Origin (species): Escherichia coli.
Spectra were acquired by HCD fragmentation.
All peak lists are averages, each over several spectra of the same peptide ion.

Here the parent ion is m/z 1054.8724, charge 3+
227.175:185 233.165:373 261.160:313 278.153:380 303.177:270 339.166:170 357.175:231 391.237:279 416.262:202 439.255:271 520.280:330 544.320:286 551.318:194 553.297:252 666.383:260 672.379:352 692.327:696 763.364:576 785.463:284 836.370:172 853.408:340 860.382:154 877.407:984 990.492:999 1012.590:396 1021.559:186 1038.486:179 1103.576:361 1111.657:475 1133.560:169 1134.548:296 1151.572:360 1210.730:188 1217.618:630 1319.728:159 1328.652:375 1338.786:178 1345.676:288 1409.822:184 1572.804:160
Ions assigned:
- 278.153: y2+
- 391.237: y3+
- 520.280: y4+
- 692.327: y6+
- 763.364: y7+
- 877.407: y8+
- 990.492: y9+
- 1103.576: y10+
- 1217.618: y11+
- 1345.676: y12+
- 261.160: b2+
- 853.408: b7+
- 1038.486: b10+
- 1151.572: b11+
- 860.382: y8-NH3+
- 1328.652: y12-NH3+
- 1133.560: b11-H2O+
- 1134.548: b11-NH3+
- 1572.804: b15-NH3+
- 233.165: a2+
- 227.175: int LL
- 357.175: int N(+0.98)LQ
- 439.255: int PVIE
First choice: FLYDTNVGAGLPVIEN(+0.98)LQNLLNAGDELMK (almost certain, 99%)
PTMs: deamidation on N16
Elemental formula: C141H224N34O46S
Share of listed intensity explained: 68%
Source protein: Bifunctional aspartokinase/homoserine dehydrogenase 1 (thrA, P00561)
Protein positions: 603-631
Species: Escherichia coli
Order not shown by the fragments: F1-L2, Y3-V7, G8-G10, P12-L17, G24-D25, M28-K29